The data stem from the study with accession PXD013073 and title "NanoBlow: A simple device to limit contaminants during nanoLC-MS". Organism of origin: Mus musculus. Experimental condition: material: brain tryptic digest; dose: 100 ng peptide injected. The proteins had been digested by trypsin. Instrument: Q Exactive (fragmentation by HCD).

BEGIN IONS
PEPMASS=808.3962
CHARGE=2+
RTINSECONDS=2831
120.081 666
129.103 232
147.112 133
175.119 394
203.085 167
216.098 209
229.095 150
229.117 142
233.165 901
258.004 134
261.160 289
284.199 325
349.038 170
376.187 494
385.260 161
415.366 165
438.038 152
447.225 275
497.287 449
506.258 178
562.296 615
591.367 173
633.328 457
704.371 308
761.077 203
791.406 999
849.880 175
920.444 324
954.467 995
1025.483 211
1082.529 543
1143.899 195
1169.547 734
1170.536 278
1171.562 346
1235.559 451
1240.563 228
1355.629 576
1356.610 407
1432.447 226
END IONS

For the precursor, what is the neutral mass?
Evaluating 2 × (m/z − 1.00728) gives 1614.778 Da.

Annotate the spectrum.
imm(F) = 120.081, y1+ = 175.119, internal SQ = 216.098, internal LD = 229.117, a2+ = 233.165, b2+ = 261.160, b3+ = 376.187, b4+ = 447.225, y6+ = 562.296, y7+ = 633.328, y8+ = 704.371, y9+ = 791.406, y10+ = 954.467, y11+ = 1082.529, y12+ = 1169.547, y14+ = 1355.629

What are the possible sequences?
FLDASQYSAAGGSSVR (high)

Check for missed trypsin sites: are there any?
No missed cleavages.

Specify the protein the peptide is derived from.
Exocyst complex component 4 (Exoc4, O35382), residues 242 to 257.